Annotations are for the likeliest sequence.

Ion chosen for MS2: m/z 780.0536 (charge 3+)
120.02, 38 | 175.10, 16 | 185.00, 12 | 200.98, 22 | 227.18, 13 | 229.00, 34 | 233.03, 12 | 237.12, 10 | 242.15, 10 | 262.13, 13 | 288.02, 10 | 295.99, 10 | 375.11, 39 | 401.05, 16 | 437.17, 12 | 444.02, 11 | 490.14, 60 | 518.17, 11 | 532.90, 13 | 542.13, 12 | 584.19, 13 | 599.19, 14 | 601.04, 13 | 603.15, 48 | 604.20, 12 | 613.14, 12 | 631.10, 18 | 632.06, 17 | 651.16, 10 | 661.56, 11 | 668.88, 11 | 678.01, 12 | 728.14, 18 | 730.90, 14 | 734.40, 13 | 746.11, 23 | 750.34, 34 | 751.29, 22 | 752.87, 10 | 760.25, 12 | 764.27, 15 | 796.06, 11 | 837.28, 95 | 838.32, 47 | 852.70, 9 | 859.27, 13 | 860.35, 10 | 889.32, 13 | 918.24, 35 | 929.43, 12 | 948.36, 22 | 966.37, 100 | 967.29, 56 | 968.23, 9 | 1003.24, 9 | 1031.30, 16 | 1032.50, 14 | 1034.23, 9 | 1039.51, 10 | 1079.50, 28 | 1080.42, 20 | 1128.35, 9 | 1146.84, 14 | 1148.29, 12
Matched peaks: 175.10 (y1 +R) | 262.13 (y2 +S) | 375.11 (y3 +L) | 490.14 (y4 +D) | 603.15 (y5 +L) | 750.34 (y6 +F) | 837.28 (y7 +S) | 966.37 (y8 +E) | 1079.50 (y9 +I) | 229.00 (b2 +VE) | 542.13 (b5 +PSE) | 599.19 (b6 +G) | 859.27 (b8 +FI) | 1031.30 (b10 +DG) | 948.36 (y8-H2O) | 1128.35 (b11-H2O) | 200.98 (a2) | 120.02 (F immonium) | 604.20 (y5 iso1) | 838.32 (y7 iso1) | 967.29 (y8 iso1) | 1080.42 (y9 iso1)
Suggested sequence: VEPSEGFIDGDLIESFLDLSR (very high)
Elemental formula: C104H160N24O37 | Monoisotopic mass: 2337.1376 Da | Precursor mass error: +0.6 ppm | Intensity explained: 58% | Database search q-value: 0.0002 | Source protein: DNA damage-binding protein 1 (pic, Q9XYZ5) | Residues: 1083-1103 | Organism: Drosophila melanogaster | Observed mass: 2337.139 Da

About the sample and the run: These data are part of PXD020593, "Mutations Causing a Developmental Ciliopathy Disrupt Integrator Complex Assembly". Species in the dataset: Drosophila melanogaster and Homo sapiens. Recorded for this sample: strain: S2. Enzyme used for proteolysis: trypsin. For these measurements the instrument was Orbitrap Fusion. MS2 resolution: low (0.5 m/z tolerance).